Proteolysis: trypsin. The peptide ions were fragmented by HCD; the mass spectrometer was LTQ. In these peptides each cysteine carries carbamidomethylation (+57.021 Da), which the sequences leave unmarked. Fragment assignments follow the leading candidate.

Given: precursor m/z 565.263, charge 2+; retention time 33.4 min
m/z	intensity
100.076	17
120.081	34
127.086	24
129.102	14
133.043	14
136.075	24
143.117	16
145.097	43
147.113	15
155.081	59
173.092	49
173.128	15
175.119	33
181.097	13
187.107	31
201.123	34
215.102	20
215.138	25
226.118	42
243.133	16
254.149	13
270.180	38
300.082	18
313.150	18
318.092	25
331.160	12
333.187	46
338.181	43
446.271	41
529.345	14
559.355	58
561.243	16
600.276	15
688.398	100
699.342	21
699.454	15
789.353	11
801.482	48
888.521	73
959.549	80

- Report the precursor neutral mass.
  A neutral mass of 1128.511 Da follows from (m/z − 1.00728) × 2.

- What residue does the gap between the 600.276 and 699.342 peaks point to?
  It works out to 99.066, which fits valine (V) (residue mass 99.068).

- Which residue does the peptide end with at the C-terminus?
  R, arginine.

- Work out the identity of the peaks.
  338.181 (y2), 120.081 (imm. F), 175.119 (y1), 318.092 (b3), 136.075 (imm. Y), 699.342 (y5), 300.082 (b3-H2O), 600.276 (y4)

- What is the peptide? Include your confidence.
  DSDIVFDYR - 99%

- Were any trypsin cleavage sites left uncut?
  Missed cleavages: none.